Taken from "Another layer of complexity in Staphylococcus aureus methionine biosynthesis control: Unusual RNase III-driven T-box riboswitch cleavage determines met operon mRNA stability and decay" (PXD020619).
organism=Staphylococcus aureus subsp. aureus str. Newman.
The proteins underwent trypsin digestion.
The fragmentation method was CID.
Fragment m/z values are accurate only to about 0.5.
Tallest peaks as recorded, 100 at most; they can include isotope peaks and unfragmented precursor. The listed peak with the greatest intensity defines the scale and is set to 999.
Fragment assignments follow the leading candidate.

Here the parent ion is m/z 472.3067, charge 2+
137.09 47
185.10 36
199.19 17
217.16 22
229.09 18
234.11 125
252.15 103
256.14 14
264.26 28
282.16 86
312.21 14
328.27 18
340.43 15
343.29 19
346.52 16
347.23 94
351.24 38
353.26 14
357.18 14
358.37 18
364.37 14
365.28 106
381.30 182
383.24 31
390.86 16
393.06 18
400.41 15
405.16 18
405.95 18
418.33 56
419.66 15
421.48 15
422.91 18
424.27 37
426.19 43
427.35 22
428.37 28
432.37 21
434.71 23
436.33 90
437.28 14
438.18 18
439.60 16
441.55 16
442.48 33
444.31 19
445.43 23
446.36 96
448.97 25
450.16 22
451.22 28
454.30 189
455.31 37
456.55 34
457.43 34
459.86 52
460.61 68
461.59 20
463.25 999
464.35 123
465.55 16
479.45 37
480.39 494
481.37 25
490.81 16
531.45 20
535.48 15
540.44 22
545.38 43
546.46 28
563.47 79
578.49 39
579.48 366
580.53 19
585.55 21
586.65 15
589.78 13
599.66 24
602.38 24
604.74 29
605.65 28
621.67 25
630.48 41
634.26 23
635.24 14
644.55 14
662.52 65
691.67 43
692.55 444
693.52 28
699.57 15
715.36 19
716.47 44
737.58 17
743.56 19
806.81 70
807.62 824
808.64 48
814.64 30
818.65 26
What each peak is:
- 185.10: y1
- 282.16: y2
- 381.30: y3
- 480.39: y4
- 579.48: y5
- 692.55: y6
- 807.62: y7
- 252.15: b2
- 365.28: b3
- 563.47: b5
- 662.52: b6
- 264.26: y2-H2O
- 234.11: b2-H2O
- 347.23: b3-H2O
- 446.36: b4-H2O
- 545.38: b5-H2O
- 436.33: a4
- 463.25: precursor-H2O^2
- 481.37: y4 isotope
- 580.53: y5 isotope
- 693.52: y6 isotope
- 808.64: y7 isotope
Proposed sequence: K[Label:13C(6)15N(2)]DLVVVPR[Label:13C(6)15N(4)]
Chance of being right: 0.99
Mods: a heavy SILAC label on K1 and a heavy SILAC label on R8
Formula: C30[13C]12H76N6[15N]6O11
Backbone bonds with an ion: 7 of 7
Neutral mass: 942.599 Da
Order taken from the database: none